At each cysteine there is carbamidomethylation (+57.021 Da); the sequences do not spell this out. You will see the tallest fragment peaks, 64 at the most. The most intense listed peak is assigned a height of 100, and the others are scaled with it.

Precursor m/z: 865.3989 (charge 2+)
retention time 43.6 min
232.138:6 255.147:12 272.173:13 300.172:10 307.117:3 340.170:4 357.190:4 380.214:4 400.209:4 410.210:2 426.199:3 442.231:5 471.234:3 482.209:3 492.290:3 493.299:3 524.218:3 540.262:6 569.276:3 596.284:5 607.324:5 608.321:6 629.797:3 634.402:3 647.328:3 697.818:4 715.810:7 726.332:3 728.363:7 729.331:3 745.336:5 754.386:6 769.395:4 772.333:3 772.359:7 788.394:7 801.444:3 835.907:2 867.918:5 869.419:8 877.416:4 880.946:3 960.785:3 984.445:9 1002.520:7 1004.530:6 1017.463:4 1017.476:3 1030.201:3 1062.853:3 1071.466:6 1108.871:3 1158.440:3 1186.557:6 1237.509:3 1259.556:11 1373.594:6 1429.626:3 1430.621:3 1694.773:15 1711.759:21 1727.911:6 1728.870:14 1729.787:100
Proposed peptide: WLGNSTSDN[+0.9840]FDLFGR, 99%
Cleavages seen: 11 of 14; Taxon: Caulobacter vibrioides; Precursor neutral mass: 1728.783 Da; Stretches of unproven order: S5-T6, L12-F13, G14-R15
Labelled peaks:
232.138:6[y_2+] 255.147:12[?] 272.173:13[a_2+] 300.172:10[b_2+] 307.117:3[?] 340.170:4[?] 357.190:4[b_3+] 380.214:4[?] 400.209:4[?] 410.210:2[?] 426.199:3[y_7-H2O++] 442.231:5[?] 471.234:3[b_4+] 482.209:3[?] 492.290:3[y_4+] 493.299:3[?] 524.218:3[?] 540.262:6[b_5-H2O+] 569.276:3[?] 596.284:5[?] 607.324:5[y_5+] 608.321:6[?] 629.797:3[?] 634.402:3[?] 647.328:3[?] 697.818:4[?] 715.810:7[y_13++] 726.332:3[?] 728.363:7[?] 729.331:3[b_7-NH3+] 745.336:5[?] 754.386:6[y_6+] 769.395:4[?] 772.333:3[?] 772.359:7[y_14++] 788.394:7[?] 801.444:3[?] 835.907:2[?] 867.918:5[?] 869.419:8[y_7+] 877.416:4[?] 880.946:3[?] 960.785:3[?] 984.445:9[y_8+] 1002.520:7[?] 1004.530:6[?] 1017.463:4[?] 1017.476:3[?] 1030.201:3[?] 1062.853:3[?] 1071.466:6[y_9+] 1108.871:3[?] 1158.440:3[?] 1186.557:6[?] 1237.509:3[?] 1259.556:11[y_11+] 1373.594:6[y_12+] 1429.626:3[?] 1430.621:3[y_13+] 1694.773:15[?] 1711.759:21[?] 1727.911:6[?] 1728.870:14[?] 1729.787:100[prec+]

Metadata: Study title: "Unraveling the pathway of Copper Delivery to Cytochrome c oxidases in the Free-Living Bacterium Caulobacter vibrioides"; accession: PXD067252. Biological source: Caulobacter vibrioides NA1000. Sample conditions: strain: NA1000; material: whole cells. The peptides come from proteins digested with trypsin. The experiment used timsTOF Pro as its mass spectrometer.